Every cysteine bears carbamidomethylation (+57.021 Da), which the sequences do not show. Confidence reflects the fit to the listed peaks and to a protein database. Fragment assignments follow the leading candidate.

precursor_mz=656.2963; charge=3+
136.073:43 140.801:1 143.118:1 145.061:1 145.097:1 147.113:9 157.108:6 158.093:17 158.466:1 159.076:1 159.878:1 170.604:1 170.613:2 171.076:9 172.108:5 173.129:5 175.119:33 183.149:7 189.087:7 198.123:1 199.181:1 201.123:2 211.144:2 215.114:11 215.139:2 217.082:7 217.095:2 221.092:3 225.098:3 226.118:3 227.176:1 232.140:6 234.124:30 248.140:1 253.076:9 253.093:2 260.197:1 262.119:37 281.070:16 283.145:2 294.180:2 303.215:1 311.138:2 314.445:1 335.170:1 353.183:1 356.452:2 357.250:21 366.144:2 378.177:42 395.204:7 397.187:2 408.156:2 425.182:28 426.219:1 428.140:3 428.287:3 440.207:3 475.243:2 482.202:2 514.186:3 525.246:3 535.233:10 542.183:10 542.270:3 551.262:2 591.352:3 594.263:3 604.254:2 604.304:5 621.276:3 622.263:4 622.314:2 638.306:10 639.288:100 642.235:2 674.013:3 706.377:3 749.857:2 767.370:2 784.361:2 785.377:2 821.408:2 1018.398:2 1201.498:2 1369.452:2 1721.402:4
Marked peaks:
y1+ 147.113
y2+ 260.197
y3+ 357.250
y4+ 428.287
y5+ 591.352
y6+ 706.377
y7+ 821.408
b2+ 217.082
y3-NH3++ 170.613
a2+ 189.087
imm. Y 136.073
Shortlist:
#1 TDSIDHSFDQDDYAPIK - 99%
Elemental formula: C85H123N21O33
Theoretical neutral mass: 1965.8592 Da
Share of listed intensity explained: 17%
Bond coverage: 8 of 16
Source protein: Putative vesicular acetylcholine transporter (G4VPT0)
Precursor neutral mass: 1965.867 Da

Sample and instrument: Sample origin: Schistosoma mansoni. Sample conditions: material: esophageal fragment; time: adult, 45 days after mouse infection. The peptides come from proteins digested with trypsin.